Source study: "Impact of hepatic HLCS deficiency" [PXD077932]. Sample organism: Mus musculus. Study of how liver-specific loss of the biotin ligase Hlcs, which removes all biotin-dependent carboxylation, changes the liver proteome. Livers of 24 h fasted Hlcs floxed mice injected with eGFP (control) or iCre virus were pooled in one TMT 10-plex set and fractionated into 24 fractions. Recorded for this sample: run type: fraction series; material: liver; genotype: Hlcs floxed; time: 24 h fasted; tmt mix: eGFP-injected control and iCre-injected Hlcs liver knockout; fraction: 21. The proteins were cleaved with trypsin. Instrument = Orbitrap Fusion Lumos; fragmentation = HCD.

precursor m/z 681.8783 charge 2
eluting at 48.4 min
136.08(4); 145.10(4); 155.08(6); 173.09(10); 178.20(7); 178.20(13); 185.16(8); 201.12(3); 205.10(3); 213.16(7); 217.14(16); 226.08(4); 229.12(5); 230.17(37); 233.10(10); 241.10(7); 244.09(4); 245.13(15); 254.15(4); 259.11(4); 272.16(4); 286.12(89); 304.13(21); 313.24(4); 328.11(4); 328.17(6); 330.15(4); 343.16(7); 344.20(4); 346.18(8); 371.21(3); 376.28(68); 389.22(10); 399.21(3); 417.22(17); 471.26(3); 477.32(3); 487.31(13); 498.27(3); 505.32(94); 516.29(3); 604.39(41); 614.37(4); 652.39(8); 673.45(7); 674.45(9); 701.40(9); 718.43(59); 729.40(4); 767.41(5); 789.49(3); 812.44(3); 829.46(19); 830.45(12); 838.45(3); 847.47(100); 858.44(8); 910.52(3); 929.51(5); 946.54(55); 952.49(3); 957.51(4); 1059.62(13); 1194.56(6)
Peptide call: ATMLVENVEK[TMT6plex] - secure
Formula: C56[13C]4H104N13[15N]O19S
Calculated mass: 1361.7427 Da
Error: -0.5 ppm
Explained intensity: 87%
Backbone bonds with an ion: 8 of 9
Source protein: Long-chain-fatty-acid--CoA ligase 5 (Acsl5, Q8JZR0)
Protein positions: 191-200
Organism: Mus musculus
Neutral mass: 1361.742 Da
Order not shown by the fragments: A1-T2
Peak labels: y1 376.28, y2 505.32, y3 604.39, y4 718.43, y5 847.47, y6 946.54, y7 1059.62, b2 173.09, b3 304.13, b4 417.22, b5 516.29, b8 858.44, y2-H2O 487.31, y4-NH3 701.40, y5-H2O 829.46, y5-NH3 830.45, y6-NH3 929.51, b2-H2O 155.08, b3-H2O 286.12, b4-H2O 399.21, b5-H2O 498.27, a2 145.10, a4 389.22, LV-CO internal 185.16, VE-CO internal 201.12, TM-CO internal 205.10, LV internal 213.16, ML-CO internal 217.14, EN-H2O internal 226.08, VE internal 229.12, TM internal 233.10, EN internal 244.09, ML internal 245.13, TML-H2O internal 328.17, VEN internal 343.16, MLV internal 344.20, TML internal 346.18, tag ion 230.17